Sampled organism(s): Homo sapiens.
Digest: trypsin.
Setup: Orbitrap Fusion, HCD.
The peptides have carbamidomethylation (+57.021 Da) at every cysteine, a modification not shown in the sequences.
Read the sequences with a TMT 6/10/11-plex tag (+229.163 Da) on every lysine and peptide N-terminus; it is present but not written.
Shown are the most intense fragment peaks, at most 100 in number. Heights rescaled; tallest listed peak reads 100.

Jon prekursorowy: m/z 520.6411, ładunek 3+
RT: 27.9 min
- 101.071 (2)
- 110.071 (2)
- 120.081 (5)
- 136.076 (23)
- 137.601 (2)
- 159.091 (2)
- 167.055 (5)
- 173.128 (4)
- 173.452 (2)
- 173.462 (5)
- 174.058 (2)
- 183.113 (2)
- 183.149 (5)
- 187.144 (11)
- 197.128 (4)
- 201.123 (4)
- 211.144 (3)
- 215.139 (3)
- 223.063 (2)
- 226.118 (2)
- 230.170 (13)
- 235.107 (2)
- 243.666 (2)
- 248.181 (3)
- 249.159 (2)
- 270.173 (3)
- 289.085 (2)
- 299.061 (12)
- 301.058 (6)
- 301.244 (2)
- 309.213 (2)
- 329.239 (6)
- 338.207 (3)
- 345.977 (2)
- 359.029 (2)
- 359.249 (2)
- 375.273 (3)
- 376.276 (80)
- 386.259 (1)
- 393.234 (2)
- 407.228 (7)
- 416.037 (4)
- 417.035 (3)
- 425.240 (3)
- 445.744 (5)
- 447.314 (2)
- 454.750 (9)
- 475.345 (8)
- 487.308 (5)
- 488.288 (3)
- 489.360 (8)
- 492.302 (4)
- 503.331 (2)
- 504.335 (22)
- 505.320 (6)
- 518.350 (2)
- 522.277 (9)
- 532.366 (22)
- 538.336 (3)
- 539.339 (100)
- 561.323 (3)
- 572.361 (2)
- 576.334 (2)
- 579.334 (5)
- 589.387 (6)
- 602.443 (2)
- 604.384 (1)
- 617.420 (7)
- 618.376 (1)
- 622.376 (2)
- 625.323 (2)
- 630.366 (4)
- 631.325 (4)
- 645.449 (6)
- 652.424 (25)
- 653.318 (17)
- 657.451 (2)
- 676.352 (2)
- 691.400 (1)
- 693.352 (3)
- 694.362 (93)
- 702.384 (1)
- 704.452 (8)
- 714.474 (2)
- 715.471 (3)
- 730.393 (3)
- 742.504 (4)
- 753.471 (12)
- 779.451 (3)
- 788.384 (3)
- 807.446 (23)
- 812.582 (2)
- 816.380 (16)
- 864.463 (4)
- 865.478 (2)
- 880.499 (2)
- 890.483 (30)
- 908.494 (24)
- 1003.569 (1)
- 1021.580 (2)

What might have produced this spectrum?
VYSDITLYK (high)

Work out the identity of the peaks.
ion	m/z
y2	539.339
b4	694.362
y1	376.276
b6-H2O	890.483
y3	652.424
b6	908.494
immonium Y	136.076
b5	807.446
tag ion	230.170
y4	753.471
internal-IT-CO	187.144
b1	329.239
b3	579.334
b2	492.302
internal-IT-H2O	197.128
internal-IT	215.139
b3-H2O	561.323
y2++	270.173
a5	779.451
a6	880.499
b7	1021.580
a1	301.244
b4-H2O	676.352
y1-NH3	359.249
b7-H2O	1003.569

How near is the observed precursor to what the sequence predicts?
The calculated m/z comes out at 520.6410, for an error of +0.1 ppm.

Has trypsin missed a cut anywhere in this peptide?
None.